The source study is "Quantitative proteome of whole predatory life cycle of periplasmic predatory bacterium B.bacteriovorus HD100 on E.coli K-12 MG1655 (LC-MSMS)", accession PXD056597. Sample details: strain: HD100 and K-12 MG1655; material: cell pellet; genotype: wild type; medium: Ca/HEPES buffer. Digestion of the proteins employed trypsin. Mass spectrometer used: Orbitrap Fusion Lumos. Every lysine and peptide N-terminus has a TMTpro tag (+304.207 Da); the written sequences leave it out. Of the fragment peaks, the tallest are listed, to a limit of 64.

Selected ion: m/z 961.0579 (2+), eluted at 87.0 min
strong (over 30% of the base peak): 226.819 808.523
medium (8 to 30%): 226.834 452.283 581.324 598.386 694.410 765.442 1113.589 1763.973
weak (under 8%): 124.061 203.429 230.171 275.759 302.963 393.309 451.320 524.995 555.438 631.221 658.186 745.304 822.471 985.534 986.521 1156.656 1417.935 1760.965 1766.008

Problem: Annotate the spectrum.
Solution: y1 = 451.32, y2 = 598.39, y4 = 808.52, y7 = 1156.66, b1 = 452.28, b2 = 581.32, b3 = 694.41, b4 = 765.44, b5 = 822.47, b6 = 985.53, b7 = 1113.59

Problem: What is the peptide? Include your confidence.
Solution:
1. FELAGYQPLFK (almost certain)

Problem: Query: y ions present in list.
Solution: y1, y2, y4 and y7.

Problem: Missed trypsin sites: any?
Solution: Zero.

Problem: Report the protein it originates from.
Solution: CcpA protein (ccpA, Q6MPF1), residues 165 to 175.

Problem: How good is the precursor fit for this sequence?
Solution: The calculated value is m/z 961.0576, and the resulting error is +0.3 ppm.